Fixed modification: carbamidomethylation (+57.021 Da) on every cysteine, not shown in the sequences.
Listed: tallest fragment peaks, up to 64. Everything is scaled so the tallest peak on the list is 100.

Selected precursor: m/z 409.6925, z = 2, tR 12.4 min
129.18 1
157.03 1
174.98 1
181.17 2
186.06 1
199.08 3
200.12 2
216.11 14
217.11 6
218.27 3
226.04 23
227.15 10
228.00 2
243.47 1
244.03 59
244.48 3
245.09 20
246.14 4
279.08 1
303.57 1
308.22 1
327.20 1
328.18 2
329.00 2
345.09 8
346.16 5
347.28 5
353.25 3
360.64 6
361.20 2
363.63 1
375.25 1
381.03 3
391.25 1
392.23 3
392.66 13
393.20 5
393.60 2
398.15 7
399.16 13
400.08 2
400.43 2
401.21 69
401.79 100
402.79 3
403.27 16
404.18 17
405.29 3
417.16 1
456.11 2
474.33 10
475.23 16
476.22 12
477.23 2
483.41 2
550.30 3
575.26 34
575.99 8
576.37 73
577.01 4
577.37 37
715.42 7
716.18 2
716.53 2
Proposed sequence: NETAPMR
Chance of being right: 85%
Alternative assignments: anything else (prob. 15%)
Modifications: none
Precursor error: -5.8 ppm
Intensity explained: 28%
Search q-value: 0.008
Protein match: Tr-type G domain-containing protein (AB1Y20_019518, A0AB34JRC3)
Protein positions: 256-262
Species: Prymnesium parvum
Observed mass: 817.370 Da
Residues whose order the peaks leave open: N1-E2, P5-R7
Fragment assignments: {"a2": 216.11, "b2-H2O": 226.04, "b2": 244.03, "b3-NH3": 328.18, "b3": 345.09, "b4-H2O": 398.15, "b4-NH3": 399.16, "b4-NH3 isotope": 400.08, "y3": 403.27, "y4": 474.33, "y5": 575.26}

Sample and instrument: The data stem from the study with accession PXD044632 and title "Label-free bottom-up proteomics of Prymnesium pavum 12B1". The sample is from Prymnesium parvum. Experimental condition: strain: 12B1; material: lyophilized cell pellet; extract: tryptic peptides (urea/SDS lysate). For digestion, trypsin was used. Instrument and fragmentation method: Orbitrap Fusion, CID. Fragment tolerance: 0.5 m/z.